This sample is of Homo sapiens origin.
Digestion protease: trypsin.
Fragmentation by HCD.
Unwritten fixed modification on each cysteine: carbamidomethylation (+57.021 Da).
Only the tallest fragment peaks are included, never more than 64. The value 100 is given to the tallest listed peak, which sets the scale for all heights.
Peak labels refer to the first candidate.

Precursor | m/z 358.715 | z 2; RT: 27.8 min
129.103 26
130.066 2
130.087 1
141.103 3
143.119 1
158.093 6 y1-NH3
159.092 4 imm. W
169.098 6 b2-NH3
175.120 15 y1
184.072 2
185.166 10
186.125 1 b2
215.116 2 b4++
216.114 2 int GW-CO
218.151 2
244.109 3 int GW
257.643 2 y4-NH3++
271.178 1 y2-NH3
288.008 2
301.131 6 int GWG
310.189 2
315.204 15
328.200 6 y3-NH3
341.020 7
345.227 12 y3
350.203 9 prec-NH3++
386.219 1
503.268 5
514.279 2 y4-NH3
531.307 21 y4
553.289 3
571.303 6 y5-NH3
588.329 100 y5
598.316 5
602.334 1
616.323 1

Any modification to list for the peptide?
No, none.

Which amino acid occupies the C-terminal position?
R = arginine.

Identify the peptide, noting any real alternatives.
1) KGWGLR (0.90)
2) KGWGIR (0.10)